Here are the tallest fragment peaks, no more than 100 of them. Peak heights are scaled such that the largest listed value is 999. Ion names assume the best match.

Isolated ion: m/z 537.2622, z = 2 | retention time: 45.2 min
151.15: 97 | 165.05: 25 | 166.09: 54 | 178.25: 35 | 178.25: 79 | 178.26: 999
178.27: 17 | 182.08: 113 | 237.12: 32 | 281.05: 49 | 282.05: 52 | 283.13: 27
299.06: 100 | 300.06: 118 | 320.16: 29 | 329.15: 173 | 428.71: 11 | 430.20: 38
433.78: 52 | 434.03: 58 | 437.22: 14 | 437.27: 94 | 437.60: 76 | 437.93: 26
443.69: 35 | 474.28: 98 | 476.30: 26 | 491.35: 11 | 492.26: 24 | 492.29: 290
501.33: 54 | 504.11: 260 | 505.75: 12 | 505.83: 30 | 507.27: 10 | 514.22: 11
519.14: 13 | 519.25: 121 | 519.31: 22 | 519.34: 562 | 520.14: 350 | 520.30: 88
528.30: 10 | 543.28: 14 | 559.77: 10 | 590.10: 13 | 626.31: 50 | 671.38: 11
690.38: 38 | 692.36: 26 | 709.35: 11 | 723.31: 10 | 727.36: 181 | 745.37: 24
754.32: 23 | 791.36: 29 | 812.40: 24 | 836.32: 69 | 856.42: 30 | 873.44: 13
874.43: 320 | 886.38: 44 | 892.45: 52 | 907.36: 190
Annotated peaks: y1 +Y (182.08), y2 +F (329.15), y3 +T (430.20), y4 +L (543.28), y5 +K (671.38), y7 +SD (873.44), y7++ (437.22), b7 (745.37), b8 +F (892.45), y7-NH3 (856.42), b6-H2O (626.31), b7-H2O (727.36), b8-H2O (874.43)
Proposed peptides:
#1 EASDKLTFY [99%]
Mods: none
Theoretical neutral mass: 1072.5077 Da
Precursor mass error: +2.0 ppm
Bonds covered: 6 of 8
Observed mass: 1072.510 Da
Residues whose order the peaks leave open: E1-A2, S3-D4

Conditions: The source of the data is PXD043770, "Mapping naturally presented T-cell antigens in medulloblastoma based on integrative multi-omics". Material from Homo sapiens was analysed. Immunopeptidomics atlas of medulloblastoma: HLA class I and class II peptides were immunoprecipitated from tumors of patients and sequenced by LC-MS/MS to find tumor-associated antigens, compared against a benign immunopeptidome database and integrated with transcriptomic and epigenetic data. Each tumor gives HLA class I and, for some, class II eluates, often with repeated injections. Sample details: material: brain tumor tissue; clinical group: medulloblastoma; extract: HLA class I immunoprecipitation (W6/32). Protease: none. Instrument = Orbitrap Fusion Lumos; fragmentation = CID.